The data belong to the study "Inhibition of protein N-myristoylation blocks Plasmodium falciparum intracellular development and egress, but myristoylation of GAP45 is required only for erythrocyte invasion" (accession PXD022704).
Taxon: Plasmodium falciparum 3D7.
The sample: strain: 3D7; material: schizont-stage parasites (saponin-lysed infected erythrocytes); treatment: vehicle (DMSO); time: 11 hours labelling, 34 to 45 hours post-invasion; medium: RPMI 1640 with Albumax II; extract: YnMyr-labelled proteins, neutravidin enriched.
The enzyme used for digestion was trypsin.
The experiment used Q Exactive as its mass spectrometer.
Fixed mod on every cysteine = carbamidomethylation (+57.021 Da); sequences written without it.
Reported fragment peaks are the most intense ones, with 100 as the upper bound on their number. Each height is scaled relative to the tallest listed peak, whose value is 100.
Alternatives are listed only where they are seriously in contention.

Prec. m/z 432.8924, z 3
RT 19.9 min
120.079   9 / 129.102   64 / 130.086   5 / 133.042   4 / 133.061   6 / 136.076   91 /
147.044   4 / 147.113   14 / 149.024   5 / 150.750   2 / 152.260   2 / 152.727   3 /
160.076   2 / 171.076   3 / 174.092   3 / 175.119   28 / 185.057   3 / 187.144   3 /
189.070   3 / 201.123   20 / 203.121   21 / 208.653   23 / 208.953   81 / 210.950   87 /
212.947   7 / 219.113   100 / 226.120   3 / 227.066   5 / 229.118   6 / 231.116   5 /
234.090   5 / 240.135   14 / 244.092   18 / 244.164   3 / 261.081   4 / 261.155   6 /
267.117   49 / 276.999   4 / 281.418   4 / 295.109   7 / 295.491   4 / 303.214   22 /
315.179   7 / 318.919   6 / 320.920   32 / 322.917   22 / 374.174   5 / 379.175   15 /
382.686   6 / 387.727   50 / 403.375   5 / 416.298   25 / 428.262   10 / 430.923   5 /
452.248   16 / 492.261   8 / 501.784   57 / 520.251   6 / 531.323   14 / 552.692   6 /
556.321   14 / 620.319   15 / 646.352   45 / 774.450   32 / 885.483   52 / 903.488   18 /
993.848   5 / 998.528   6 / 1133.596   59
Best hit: YMVEKDDIKR
Certainty: 99%
Molecular formula: C56H93N15O18S
Precursor error: +0.8 ppm
Explained intensity: 50%
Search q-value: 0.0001
Protein's organism: Plasmodium falciparum
Neutral mass: 1295.655 Da
Residues the ladder does not order: none
Annotated peaks: imm. Y 136.08, y9 1133.60, y8++ 501.78, y7-H2O 885.48, y6++ 387.73, a2 267.12, y5 646.35, y6 774.45, y1 175.12, y3 416.30, y3++ 208.65, y2 303.21, internal MV-CO 203.12, internal VE-CO 201.12, y7 903.49, y7++ 452.25, y4 531.32, b2 295.11, internal VE 229.12, internal MV 231.12